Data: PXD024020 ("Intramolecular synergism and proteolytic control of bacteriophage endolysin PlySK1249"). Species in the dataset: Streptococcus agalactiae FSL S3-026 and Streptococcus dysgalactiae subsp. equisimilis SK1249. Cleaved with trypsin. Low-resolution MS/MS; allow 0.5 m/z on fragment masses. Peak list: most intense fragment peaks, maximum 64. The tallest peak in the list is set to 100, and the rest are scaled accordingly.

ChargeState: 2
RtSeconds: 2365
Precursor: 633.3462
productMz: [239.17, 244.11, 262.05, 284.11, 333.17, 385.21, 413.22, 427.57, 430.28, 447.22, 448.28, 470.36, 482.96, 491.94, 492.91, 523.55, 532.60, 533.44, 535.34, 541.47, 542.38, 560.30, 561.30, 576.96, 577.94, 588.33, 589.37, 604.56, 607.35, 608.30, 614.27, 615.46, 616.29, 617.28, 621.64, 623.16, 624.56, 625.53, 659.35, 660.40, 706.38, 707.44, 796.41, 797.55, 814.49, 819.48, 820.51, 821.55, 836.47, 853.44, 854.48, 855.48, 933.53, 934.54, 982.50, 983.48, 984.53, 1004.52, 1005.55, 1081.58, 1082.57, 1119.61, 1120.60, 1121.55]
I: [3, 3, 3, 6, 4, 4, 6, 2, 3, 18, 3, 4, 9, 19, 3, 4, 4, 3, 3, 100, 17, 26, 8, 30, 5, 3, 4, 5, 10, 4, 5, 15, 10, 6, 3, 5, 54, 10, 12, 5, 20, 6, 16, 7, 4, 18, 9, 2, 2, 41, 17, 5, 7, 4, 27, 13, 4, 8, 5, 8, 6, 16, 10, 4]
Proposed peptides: {"LAVEGHVLNADK": "99%"}
Modified residues: none
Elemental formula: C55H92N16O18
Error: +0.2 ppm
Intensity explained: 82%
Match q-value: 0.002
Observed mass: 1264.678 Da
Cleavage: one end was not made by the enzyme
Order taken from the database: none
Fragment assignments: 262.05 y2, 333.17 y3, 447.22 y4, 560.30 y5, 659.35 y6, 796.41 y7, 853.44 y8, 982.50 y9, 491.94 y9^2, 1081.58 y10, 541.47 y10^2, 576.96 y11^2, 284.11 b3, 413.22 b4, 470.36 b5, 607.35 b6, 706.38 b7, 819.48 b8, 933.53 b9, 1004.52 b10, 1119.61 b11, 244.11 y2-18, 430.28 y4-17, 836.47 y8-17, 482.96 y9-18^2, 589.37 b6-18, 385.21 a4, 624.56 precursor-18^2, 448.28 y4 M+1, 561.30 y5 M+1, 608.30 b6 M+1, 660.40 y6 M+1, 707.44 b7 M+1, 797.55 y7 M+1, 820.51 b8 M+1, 854.48 y8 M+1, 934.54 b9 M+1, 983.48 y9 M+1, 1005.55 b10 M+1, 1082.57 y10 M+1, 1120.60 b11 M+1